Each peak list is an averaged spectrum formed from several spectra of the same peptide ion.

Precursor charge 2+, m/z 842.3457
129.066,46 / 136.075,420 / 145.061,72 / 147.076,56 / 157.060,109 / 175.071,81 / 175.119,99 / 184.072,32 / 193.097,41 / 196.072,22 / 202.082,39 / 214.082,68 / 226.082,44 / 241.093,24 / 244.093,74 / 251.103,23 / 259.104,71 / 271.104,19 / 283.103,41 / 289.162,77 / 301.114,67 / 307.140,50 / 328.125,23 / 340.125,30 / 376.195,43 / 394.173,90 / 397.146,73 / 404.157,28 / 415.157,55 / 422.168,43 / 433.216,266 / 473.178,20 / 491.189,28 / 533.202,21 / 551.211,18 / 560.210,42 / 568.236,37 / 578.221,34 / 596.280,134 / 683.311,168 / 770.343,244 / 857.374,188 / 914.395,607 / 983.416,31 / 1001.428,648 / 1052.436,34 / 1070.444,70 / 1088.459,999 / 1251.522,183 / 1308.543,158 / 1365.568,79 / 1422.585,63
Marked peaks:
136.075 Imm-Y
145.061 int. SG
147.076 a2
157.060 b2-18
175.071 b2
175.119 y1
184.072 int. SGG-18
202.082 int. SGG
244.093 b3-18
251.103 int. YS
259.104 int. SGGG
289.162 y3
301.114 b4-18
376.195 y4
415.157 b6-18
433.216 y5
578.221 b7-18
596.280 y6
683.311 y7
770.343 y8
857.374 y9
914.395 y10
983.416 y11-18
1001.428 y11
1088.459 y12
1365.568 y15
1422.585 y16
Match: SSSGGGYSSGSSSYGSGGR - near certain
Mods: none
Formula: C65H98N22O31
Taxon: Homo sapiens
Residues the ladder does not order: G5-Y7

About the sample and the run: Taxonomy: Homo sapiens. Fragmentation technique: HCD.